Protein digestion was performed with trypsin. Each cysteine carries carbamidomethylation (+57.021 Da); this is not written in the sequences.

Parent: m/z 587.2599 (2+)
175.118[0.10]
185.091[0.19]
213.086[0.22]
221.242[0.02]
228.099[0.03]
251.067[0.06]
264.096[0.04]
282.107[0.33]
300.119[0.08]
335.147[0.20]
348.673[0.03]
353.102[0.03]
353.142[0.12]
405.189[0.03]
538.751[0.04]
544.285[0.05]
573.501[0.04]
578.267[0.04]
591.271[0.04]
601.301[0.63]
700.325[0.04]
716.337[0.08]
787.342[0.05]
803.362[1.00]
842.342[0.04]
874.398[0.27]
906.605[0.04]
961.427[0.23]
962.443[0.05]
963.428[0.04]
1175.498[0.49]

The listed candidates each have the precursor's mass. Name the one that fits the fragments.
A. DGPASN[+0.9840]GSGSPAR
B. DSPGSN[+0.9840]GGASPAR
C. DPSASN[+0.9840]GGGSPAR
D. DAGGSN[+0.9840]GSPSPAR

C, sequence DPSASN[+0.9840]GGGSPAR.

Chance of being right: 99%
Annotated peaks: 803.362 [y9] | 601.301 [y7] | 282.107 [b3-H2O] | 874.398 [y10] | 961.427 [y11] | 213.086 [b2] | 185.091 [a2] | 353.142 [b4-H2O] | 175.118 [y1] | 716.337 [y8] | 300.119 [b3] | 544.285 [y6]